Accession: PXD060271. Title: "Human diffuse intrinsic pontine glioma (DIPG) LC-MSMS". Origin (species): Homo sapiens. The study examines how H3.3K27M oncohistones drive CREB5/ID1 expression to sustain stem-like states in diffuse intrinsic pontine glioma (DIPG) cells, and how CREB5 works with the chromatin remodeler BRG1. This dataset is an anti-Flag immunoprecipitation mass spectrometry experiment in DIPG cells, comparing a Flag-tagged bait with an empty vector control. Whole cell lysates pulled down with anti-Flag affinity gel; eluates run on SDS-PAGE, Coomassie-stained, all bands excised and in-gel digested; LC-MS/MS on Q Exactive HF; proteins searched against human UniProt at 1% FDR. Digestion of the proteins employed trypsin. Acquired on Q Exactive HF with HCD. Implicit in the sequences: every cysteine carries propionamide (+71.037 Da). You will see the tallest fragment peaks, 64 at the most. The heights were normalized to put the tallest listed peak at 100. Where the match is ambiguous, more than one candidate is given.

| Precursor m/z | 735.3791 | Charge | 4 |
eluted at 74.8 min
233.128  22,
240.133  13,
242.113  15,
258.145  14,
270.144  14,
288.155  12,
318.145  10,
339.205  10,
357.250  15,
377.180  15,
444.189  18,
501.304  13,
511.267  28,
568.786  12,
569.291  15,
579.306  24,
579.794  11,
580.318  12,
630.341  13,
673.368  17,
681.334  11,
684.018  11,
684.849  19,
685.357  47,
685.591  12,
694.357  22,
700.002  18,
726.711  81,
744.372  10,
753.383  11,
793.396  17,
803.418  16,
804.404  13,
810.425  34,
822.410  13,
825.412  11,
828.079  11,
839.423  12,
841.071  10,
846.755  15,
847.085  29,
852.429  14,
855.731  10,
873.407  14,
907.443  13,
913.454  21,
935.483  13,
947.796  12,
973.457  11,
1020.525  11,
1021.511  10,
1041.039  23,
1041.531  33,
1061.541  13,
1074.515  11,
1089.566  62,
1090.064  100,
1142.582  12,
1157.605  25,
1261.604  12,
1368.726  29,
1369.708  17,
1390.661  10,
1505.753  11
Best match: SGPYGVTVPPDLLHHPNPGSITHLNYR
Confidence: probable, 90%
Also possible: none
Formula: C133H200N38O38
Share of listed intensity explained: 44%
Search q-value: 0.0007
Source protein: Mediator of RNA polymerase II transcription subunit 12 (MED12, Q93074)
Location: 1809-1835
Taxon: Homo sapiens
Measured neutral mass: 2937.487 Da
What each peak is:
240.133	internal GVT-H2O
242.113	b3+
258.145	internal GVT
318.145	internal GPY
444.189	b5-H2O+
579.306	y10++
673.368	internal PPDLLH
684.849	y12++
694.357	y18+++
726.711	y19+++
744.372	y13-H2O++
753.383	y13++
803.418	y6+
825.412	b16-H2O++
1041.039	y18++
1089.566	y19++
1090.064	y19++ isotope
1157.605	y10+
1368.726	y12+
1505.753	y13+